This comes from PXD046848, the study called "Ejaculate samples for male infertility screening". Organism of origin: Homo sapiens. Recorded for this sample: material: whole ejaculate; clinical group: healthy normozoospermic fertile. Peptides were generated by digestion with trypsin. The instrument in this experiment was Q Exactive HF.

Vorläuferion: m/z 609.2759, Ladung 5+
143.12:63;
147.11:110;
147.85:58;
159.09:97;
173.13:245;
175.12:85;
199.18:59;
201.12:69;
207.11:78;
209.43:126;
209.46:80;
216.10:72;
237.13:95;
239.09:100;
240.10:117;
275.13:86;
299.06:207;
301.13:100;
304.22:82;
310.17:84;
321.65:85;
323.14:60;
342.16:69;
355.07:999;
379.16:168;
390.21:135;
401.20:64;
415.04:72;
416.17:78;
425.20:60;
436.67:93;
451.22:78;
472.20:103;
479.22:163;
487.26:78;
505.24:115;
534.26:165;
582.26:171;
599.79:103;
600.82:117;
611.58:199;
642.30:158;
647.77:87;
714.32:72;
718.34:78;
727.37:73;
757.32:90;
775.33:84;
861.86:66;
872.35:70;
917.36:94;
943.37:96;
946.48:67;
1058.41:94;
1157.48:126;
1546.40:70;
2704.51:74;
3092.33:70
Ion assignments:
y_1 175.12
b_2-NH3 240.10
y_5++ 321.65
y_6++ 379.16
y_3 390.21
y_7++ 436.67
y_8++ 472.20
y_4 505.24
y_5 642.30
y_11++ 647.77
y_6 757.32
y_7 872.35
y_9 1058.41
y_10 1157.48
Assignment: QQTESKGSFSIQYTYHVDAN[Deamidated]DHDQSR
ID confidence: good
Formula: C128H188N38O49
Calculated mass: 3041.3387 Da
Explained intensity: 23%
Backbone bonds with an ion: 10 of 25
Protein: Semenogelin-1 (SEMG1, P04279)
Taxon: Homo sapiens
Order taken from the database: Q1-Y15, Q24-S25